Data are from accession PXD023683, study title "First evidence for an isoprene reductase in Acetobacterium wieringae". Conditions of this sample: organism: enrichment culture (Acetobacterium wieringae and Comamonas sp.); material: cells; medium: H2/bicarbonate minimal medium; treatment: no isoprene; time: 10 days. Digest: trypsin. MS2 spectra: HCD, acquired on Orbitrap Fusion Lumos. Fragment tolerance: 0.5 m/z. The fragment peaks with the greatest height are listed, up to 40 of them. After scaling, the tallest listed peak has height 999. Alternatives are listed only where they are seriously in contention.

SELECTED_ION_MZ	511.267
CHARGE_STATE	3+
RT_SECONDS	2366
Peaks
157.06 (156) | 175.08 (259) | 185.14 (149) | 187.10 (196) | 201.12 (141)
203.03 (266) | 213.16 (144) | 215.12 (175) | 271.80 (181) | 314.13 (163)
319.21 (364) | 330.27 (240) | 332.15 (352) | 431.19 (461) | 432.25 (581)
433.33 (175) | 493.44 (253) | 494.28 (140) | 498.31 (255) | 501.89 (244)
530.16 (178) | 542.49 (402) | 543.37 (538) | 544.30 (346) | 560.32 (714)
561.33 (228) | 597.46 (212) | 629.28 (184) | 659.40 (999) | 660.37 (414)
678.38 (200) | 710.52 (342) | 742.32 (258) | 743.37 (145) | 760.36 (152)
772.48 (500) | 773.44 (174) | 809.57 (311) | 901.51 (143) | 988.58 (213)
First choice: SDEVLSELVQLGDK (confidence 0.99)
Bonds covered: 10 of 13
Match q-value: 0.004
Order taken from the database: S1-D2, G12-K14
Annotation: a2 = 175.08 | b2-H2O = 185.14 | b2 = 203.03 | b3-H2O = 314.13 | y3 = 319.21 | y6 2+ = 330.27 | b3 = 332.15 | b4 = 431.19 | y4 = 432.25 | y4 isotope = 433.33 | y5 = 560.32 | y5 isotope = 561.33 | y6 = 659.40 | y6 isotope = 660.37 | b7-H2O = 742.32 | b7-H2O isotope = 743.37 | b7 = 760.36 | y7 = 772.48 | y7 isotope = 773.44 | y8 = 901.51 | y9 = 988.58